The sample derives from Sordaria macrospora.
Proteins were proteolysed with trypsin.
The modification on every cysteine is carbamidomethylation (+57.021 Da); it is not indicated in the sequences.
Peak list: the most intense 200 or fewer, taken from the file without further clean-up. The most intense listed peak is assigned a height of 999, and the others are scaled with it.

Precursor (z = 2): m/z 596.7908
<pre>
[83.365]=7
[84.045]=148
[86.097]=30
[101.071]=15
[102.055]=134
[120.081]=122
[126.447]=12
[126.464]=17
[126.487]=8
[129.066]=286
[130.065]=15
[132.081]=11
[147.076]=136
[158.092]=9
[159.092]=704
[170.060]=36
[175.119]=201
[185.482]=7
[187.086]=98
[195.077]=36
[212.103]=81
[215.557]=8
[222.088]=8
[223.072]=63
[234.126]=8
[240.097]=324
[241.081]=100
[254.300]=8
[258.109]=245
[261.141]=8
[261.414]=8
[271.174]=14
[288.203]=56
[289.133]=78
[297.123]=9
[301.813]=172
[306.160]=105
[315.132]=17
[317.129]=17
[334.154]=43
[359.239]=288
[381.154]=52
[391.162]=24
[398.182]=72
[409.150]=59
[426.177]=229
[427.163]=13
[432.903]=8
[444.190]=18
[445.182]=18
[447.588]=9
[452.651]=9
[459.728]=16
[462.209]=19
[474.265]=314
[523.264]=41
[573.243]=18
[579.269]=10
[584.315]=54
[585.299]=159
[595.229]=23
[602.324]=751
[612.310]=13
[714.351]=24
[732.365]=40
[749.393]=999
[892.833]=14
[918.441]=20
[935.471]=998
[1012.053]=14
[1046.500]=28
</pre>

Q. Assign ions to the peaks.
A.
- 175.119: y1
- 288.203: y2
- 359.239: y3
- 474.265: y4
- 602.324: y5
- 749.393: y6
- 935.471: y7
- 258.109: b2
- 444.190: b3
- 158.092: y1-NH3
- 271.174: y2-NH3
- 584.315: y5-H2O
- 585.299: y5-NH3
- 732.365: y6-NH3
- 918.441: y7-NH3
- 459.728: y7-NH3++
- 1046.500: y8-NH3
- 523.264: y8-H2O++
- 240.097: b2-H2O
- 241.081: b2-NH3
- 426.177: b3-H2O
- 427.163: b3-NH3
- 573.243: b4-H2O
- 102.055: a1
- 306.160: internal WF-CO
- 315.132: internal QDA
- 334.154: internal WF
- 391.162: internal FQD
- 84.045: immonium E-H2O
- 86.097: immonium L/I
- 101.071: immonium Q
- 120.081: immonium F
- 159.092: immonium W

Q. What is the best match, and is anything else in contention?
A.
1) EQWFQDAIR - almost certain

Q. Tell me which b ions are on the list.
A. b2 and b3.

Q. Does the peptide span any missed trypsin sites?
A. None were missed.

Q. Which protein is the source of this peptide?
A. Calcineurin-like phosphoesterase domain-containing protein (SMACR_01344, A0A8S8ZXE6), residues 212 to 220.

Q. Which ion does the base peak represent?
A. m/z 749.393 is y6: the last 6 residues (FQDAIR), charge 1+.